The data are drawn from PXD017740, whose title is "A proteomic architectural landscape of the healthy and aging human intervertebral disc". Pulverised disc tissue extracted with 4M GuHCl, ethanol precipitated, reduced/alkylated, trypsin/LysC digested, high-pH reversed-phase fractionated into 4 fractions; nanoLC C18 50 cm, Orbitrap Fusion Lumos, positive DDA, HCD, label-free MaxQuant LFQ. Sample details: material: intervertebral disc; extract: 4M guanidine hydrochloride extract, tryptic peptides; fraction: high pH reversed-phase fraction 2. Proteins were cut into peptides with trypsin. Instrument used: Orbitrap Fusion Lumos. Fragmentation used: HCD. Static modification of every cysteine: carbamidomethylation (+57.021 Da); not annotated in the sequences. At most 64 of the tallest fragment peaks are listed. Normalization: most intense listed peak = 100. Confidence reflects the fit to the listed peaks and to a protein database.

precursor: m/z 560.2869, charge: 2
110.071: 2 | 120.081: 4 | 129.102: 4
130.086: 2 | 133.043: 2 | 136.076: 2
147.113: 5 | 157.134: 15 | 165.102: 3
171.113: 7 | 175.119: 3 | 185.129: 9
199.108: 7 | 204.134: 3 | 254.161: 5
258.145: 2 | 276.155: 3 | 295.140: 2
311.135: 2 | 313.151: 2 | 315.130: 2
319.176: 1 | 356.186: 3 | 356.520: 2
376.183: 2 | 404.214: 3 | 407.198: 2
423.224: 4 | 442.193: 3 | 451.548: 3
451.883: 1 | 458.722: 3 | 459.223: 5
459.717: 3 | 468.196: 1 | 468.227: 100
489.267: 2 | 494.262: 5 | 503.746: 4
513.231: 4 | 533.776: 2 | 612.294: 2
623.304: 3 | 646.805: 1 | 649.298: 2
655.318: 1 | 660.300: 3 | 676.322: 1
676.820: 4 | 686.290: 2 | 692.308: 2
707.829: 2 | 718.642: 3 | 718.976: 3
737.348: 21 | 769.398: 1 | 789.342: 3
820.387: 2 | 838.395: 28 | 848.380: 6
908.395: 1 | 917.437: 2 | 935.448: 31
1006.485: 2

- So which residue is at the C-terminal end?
  K, that is, lysine.

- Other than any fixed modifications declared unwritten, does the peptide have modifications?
  No, none to report.

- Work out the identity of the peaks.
  y8++	468.227
y8	935.448
y7	838.395
y6	737.348
a2	157.134
b2	185.129
PT-CO internal	171.113
PT internal	199.108
y4	494.262
y1	147.113
y8-H2O++	459.223
y1-H2O	129.102
y3	423.224
PTNEA internal	513.231
F immonium	120.081
y9++	503.746
y8-NH3++	459.717
PTNE internal	442.193
y5	623.304
PTNEAF internal	660.300
y2	276.155
y7-H2O	820.387
y9	1006.485
y1-NH3	130.086
y2-H2O	258.145
PTN internal	313.151
NEA internal	315.130
y8-H2O	917.437
PTN-H2O internal	295.140

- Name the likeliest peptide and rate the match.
  LAPTNEAFEK, 99%